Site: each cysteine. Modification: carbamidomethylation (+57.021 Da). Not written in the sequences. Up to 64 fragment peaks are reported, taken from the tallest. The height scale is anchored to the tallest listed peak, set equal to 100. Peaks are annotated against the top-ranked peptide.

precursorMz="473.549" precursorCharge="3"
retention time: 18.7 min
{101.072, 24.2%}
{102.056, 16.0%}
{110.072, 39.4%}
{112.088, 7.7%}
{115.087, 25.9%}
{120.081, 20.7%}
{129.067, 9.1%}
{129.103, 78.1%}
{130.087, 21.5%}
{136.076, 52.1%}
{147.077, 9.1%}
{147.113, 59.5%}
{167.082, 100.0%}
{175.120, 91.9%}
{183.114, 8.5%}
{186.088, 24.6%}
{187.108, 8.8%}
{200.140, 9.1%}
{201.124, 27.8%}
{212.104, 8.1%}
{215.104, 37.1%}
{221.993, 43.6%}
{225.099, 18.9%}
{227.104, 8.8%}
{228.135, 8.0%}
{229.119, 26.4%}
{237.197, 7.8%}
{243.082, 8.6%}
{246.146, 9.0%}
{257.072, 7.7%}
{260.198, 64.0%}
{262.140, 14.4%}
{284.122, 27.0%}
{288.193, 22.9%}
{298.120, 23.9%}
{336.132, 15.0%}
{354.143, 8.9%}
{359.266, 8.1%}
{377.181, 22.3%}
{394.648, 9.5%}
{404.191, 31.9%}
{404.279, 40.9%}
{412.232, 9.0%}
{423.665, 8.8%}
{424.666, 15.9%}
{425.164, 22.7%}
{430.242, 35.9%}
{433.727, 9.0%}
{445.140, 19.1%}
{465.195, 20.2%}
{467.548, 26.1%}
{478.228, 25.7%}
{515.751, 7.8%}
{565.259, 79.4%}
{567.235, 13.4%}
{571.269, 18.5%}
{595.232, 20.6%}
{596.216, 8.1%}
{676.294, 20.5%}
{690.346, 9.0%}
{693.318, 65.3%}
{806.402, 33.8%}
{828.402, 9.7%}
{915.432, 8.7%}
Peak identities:
m/z 175.12: y1 +R
m/z 377.18: y3 +SD
m/z 478.23: y4 +T
m/z 565.26: y5 +S
m/z 693.32: y6 +Q
m/z 806.40: y7 +I
m/z 515.75: y9^2+ +SH
m/z 676.29: y6-NH3
m/z 571.27: y10-H2O^2+
m/z 243.08: b2-NH3
m/z 595.23: b5-H2O
m/z 596.22: b5-NH3
m/z 298.12: b5-H2O^2+
m/z 101.07: a1
m/z 467.55: precursor-H2O^3+
m/z 336.13: internal-ESH-H2O
m/z 354.14: internal-ESH
m/z 102.06: E immonium
m/z 110.07: H immonium
m/z 112.09: R-NH3 immonium
Candidates: {"QMESHIQSTSDR": 0.99}
Modifications: none | Calculated mass: 1417.6256 Da | Intensity explained: 35% | Backbone bonds with an ion: 7 of 11 | Observed mass: 1417.625 Da

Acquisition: Organism of origin: Homo sapiens. Experimental condition: material: bladder tissue; method: LC-MS/MS, Q Exactive HF. Acquired with HCD fragmentation.